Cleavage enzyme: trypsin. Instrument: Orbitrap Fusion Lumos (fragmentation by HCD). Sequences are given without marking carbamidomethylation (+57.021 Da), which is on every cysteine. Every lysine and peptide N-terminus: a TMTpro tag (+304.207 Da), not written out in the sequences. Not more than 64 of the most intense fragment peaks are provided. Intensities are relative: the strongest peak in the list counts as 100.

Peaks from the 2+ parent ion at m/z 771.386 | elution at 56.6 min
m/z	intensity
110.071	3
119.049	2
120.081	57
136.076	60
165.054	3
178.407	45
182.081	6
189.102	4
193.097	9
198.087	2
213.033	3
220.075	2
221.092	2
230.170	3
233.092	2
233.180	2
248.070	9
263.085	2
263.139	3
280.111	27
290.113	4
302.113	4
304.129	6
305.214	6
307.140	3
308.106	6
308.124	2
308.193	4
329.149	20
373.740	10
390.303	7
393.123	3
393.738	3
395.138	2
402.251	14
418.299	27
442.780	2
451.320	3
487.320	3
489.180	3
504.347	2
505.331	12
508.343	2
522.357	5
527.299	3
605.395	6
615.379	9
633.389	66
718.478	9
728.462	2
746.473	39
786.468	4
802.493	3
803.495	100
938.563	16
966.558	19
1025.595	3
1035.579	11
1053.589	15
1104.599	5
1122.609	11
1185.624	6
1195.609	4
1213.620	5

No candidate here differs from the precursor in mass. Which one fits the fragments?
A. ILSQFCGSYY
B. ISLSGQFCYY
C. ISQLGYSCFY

ISQLGYSCFY (C). Matches among the b and y ions: 4 for A, 3 for B and 11 for C.

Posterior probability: 99%
Peak labels:
b5	803.50
b3	633.39
imm. Y	136.08
imm. F	120.08
b4	746.47
b1	418.30
int. CF-CO	280.11
y2	329.15
b6	966.56
a6	938.56
b7	1053.59
b2	505.33
b7-H2O	1035.58
a4	718.48
int. SC	248.07
b3-H2O	615.38
int. GY-CO	193.10
a1	390.30
a3	605.40
tag ion	305.21
a8	1185.62
y1	182.08
int. CF	308.11
b8	1213.62
b5-NH3	786.47
int. GYS-H2O	290.11
b8-H2O	1195.61
a7	1025.60
b2-H2O	487.32
y3	489.18
int. GYS	308.12
int. SCF	395.14
int. GY	221.09
b4-H2O	728.46
int. SC-CO	220.08